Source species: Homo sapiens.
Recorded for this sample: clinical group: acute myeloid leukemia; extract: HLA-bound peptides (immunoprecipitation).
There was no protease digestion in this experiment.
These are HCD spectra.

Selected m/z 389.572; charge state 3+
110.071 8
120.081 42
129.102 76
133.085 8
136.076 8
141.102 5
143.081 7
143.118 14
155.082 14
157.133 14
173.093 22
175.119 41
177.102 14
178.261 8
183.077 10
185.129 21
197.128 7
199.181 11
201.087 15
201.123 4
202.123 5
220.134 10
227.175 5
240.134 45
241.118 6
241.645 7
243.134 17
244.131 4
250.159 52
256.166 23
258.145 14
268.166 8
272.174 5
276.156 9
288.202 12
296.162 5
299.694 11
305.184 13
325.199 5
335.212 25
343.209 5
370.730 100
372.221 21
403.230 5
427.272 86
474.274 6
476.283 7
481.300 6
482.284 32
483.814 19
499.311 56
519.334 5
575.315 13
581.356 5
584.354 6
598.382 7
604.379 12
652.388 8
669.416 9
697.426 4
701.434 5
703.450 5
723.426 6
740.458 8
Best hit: EAILAAVPARR - 0.99
Formula: C51H91N17O14
Monoisotopic mass: 1165.6931 Da
Matched intensity: 60%
Cleavages seen: 8 of 10
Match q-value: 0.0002
Source protein: Probable ATP-dependent RNA helicase DDX49 (DDX49, Q9Y6V7)
Protein positions: 170-180
Measured neutral mass: 1165.694 Da
Residues the ladder does not order: P8-R10
Matched peaks: 175.12 = y1, 499.31 = y4, 250.16 = y4^2+, 598.38 = y5, 299.69 = y5^2+, 669.42 = y6, 335.21 = y6^2+, 740.46 = y7, 370.73 = y7^2+, 427.27 = y8^2+, 483.81 = y9^2+, 519.33 = y10^2+, 201.09 = b2, 481.30 = y4-18, 482.28 = y4-17, 241.65 = y4-17^2+, 581.36 = y5-17, 652.39 = y6-17, 723.43 = y7-17, 183.08 = b2-18, 296.16 = b3-18, 173.09 = a2, 143.08 = int AA, 157.13 = int AI-28, 185.13 = int AI, 197.13 = int VP, 199.18 = int IL-28, 227.18 = int IL, 256.17 = int LAA, 268.17 = int AVP, 325.20 = int PAR